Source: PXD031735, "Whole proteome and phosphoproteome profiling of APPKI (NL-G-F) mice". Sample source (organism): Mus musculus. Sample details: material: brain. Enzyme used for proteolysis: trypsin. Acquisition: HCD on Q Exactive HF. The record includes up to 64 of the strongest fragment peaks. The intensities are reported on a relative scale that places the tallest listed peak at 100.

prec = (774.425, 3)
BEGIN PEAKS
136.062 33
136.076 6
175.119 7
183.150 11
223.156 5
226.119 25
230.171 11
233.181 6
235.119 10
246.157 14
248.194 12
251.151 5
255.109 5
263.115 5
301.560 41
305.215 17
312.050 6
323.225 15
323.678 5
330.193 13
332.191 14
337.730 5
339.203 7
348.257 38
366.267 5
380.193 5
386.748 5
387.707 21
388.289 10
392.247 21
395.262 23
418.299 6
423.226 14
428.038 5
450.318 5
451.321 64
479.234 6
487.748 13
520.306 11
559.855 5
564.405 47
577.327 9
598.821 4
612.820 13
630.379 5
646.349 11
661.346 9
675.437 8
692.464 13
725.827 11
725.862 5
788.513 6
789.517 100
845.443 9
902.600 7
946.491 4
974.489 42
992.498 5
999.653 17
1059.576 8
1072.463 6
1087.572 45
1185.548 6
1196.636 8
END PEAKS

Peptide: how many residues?
It has 15 residues.

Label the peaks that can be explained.
y1 +K[TMTpro]	451.321
y2 +L	564.405
y3 +Q	692.464
y4 +P	789.517
y4(2+)	395.262
y5 +L	902.600
y6 +P	999.653
b1 +[TMTpro]-S	392.247
b2 +Q	520.306
b3 +G	577.327
b7	1072.463
b8 +L	1185.548
y3-17	675.437
y4-17(2+)	386.748
b4-98	646.349
b6-98	845.443
b7-98	974.489
b8-98	1087.572
b9-98(2+)	612.820
b10-98(2+)	661.346
internal-LH-28	223.156
internal-PQ	226.119
internal-HP	235.119
internal-LH	251.151
internal-LPQ	339.203
internal-ELH	380.193
whole tag	305.215

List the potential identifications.
[TMTpro]-SQGS[Phospho]QAELHPLPQLK[TMTpro] (0.99)

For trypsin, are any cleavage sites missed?
Count: 0.

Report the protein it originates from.
Serine/threonine-protein phosphatase 2A 56 kDa regulatory subunit alpha isoform (Ppp2r5a, Q6PD03), residues 46 to 60.

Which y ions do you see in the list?
y1, y2, y3, y4, y5 and y6.

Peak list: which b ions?
b1, b2, b3, b7 and b8.